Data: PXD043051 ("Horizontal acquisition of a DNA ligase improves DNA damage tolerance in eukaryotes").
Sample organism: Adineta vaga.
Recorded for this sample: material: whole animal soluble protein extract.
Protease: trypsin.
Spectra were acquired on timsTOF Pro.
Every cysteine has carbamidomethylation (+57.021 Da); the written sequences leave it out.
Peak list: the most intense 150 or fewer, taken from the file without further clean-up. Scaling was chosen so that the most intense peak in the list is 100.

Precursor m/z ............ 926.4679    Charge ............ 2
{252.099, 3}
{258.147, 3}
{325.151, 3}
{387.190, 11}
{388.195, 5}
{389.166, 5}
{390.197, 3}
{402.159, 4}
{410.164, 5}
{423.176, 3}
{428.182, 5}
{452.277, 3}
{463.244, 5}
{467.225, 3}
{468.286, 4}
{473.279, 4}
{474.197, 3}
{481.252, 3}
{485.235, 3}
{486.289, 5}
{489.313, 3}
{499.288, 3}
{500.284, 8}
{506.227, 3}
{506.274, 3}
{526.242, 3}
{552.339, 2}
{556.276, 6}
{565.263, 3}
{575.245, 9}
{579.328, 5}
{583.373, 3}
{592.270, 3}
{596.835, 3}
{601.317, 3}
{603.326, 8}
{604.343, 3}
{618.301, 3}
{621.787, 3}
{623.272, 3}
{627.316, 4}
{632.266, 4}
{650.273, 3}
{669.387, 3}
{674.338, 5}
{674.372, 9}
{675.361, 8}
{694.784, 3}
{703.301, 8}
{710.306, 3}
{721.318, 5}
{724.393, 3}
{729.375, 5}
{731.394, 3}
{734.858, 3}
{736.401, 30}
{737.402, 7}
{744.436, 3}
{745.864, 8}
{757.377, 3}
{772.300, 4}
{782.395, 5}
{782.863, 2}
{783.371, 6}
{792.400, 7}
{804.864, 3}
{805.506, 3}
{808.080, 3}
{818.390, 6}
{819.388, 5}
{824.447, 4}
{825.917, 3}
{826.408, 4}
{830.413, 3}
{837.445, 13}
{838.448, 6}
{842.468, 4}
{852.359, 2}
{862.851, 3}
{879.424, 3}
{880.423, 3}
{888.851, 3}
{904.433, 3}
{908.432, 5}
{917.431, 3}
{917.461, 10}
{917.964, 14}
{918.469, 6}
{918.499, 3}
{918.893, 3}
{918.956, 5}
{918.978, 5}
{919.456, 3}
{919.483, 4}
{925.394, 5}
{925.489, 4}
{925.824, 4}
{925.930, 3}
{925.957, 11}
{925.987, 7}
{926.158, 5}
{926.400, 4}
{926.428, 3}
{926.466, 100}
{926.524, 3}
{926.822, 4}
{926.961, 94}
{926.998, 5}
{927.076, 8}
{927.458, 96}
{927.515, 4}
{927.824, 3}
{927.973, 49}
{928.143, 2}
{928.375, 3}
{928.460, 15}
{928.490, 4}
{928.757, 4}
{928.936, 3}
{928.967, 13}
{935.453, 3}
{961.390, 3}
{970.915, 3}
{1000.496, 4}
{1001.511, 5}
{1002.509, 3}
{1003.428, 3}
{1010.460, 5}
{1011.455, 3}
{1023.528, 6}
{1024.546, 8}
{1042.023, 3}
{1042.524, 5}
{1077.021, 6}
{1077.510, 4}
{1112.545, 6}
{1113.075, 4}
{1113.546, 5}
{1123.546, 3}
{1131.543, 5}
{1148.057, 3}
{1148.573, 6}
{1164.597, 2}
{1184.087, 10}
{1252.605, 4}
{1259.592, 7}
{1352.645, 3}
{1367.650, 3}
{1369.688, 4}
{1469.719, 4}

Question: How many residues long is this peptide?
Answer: 16 residues.

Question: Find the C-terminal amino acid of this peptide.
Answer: K, lysine.

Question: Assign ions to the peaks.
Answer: y5+ (592.270), y7+ (792.400), y8+ (879.424), y9+ (1010.460), y10+ (1123.546), y12+ (1352.645), b2+ (258.147), b3+ (387.190), b5+ (601.317), b6+ (729.375), b7+ (842.468), b12++ (674.338), y5-NH3+ (575.245), b7-H2O+ (824.447), b9-H2O+ (1042.524), precursor-H2O++ (917.461), precursor-NH3++ (917.964), precursor++ (926.466), b3+ 13C (388.195), y8+ 13C (880.423), precursor-NH3++ 13C (918.469), precursor++ 13C (926.961), precursor++ 13C2 (927.458), y9+ 13C (1011.455)

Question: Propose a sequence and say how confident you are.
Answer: EKEITQLMSSLSDGWK
Confidence in the match: 99%
Not ruled out: none found
Likely interfering peptide: SEATGFGAMYYADEVLK (2+, m/z 926.43): b4+ (389.166), y6+ (674.372), b8+ (721.318), b9+ (852.359), y8+ (1000.496), y9+ (1131.543), y11+ (1259.592)